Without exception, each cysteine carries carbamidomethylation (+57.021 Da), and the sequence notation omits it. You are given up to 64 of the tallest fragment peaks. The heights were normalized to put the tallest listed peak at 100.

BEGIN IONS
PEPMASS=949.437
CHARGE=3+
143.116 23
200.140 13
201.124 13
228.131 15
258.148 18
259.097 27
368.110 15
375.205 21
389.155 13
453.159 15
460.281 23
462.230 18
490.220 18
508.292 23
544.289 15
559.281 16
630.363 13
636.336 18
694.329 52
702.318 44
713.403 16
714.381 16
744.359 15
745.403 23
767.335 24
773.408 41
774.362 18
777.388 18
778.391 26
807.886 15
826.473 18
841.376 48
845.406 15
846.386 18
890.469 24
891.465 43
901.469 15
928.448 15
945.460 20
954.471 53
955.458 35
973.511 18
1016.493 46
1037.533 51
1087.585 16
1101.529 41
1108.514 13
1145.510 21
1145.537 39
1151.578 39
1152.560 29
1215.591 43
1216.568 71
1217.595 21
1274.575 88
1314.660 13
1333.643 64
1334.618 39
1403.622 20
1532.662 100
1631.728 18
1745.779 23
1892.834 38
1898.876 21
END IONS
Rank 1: GLLSHQHQDEEEEVNFLM[Oxidation]SM[Oxidation]ALEK
Probability correct: 99%
PTMs: oxidation on M18 and oxidation on M20; Elemental formula: C120H188N32O44S2; Monoisotopic mass: 2845.2899 Da; Matched intensity: 53%; Cleavages seen: 14 of 23; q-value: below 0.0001; Neutral mass: 2845.289 Da; Stretches of unproven order: G1-H5, M18-M20, A21-K24
Marked peaks:
| m/z | ion |
|---|---|
| 143.12 | a2 |
| 201.12 | int LS |
| 258.15 | y2-H2O |
| 375.21 | int NFL |
| 460.28 | y4 |
| 490.22 | int SHQH |
| 508.29 | b5 |
| 636.34 | b6 |
| 702.32 | b12++ |
| 773.41 | b7 |
| 777.39 | y7-CH4SO |
| 841.38 | y7 |
| 890.47 | y8-CH4SO |
| 901.47 | b8 |
| 954.47 | y8 |
| 1016.49 | b9 |
| 1037.53 | y9-CH4SO |
| 1101.53 | y9 |
| 1145.54 | b10 |
| 1151.58 | y10-CH4SO |
| 1215.59 | y10 |
| 1274.58 | b11 |
| 1314.66 | y11 |
| 1403.62 | b12 |
| 1532.66 | b13 |
| 1631.73 | b14 |
| 1745.78 | b15 |
| 1892.83 | b16 |

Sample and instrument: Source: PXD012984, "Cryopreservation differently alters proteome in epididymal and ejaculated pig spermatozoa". The sample originates from Sus scrofa domesticus. The study compares the proteome of fresh and frozen-thawed boar spermatozoa taken from the cauda epididymis and from the ejaculate of the same boars, which differ in how well they survive freezing. Four sperm sources (fresh and frozen-thawed, epididymal and ejaculated) were quantified by SWATH with three technical replicates each. The sample: material: spermatozoa. Peptides were produced with trypsin as the protease. Instrument = TripleTOF 5600.